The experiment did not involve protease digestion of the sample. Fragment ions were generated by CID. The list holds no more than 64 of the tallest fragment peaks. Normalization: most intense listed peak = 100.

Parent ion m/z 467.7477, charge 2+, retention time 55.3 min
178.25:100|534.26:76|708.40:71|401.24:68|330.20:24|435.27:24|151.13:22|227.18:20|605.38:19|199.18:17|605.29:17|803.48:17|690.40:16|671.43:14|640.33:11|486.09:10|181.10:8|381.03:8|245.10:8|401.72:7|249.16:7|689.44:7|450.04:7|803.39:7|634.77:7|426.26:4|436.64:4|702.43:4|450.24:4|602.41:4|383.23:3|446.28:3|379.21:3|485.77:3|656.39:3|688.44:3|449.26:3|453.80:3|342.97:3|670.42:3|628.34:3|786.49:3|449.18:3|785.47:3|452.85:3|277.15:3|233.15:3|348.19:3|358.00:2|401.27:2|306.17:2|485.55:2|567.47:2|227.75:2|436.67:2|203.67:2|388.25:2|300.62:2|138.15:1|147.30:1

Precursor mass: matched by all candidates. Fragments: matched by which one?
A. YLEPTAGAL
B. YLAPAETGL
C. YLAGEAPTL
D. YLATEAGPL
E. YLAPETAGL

C, that is, YLAGEAPTL. Matches among the b and y ions: 2 for A, 3 for B, 8 for C, 3 for D and 3 for E.

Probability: 99%
Interpreted peaks: [(534.26, "b(5)"), (401.24, "y(4)"), (330.20, "y(3)"), (605.29, "b(6)"), (640.33, "y(7)-H2O"), (249.16, "a(2)"), (803.39, "b(8)"), (383.23, "y(4)-H2O"), (277.15, "b(2)"), (233.15, "y(2)"), (348.19, "b(3)")]
Probably co-isolated: ILAAHVPTL (2+), giving b(2) 227.18, b(6) 605.38, b(7) 702.43, y(7) 708.40, b(8) 803.48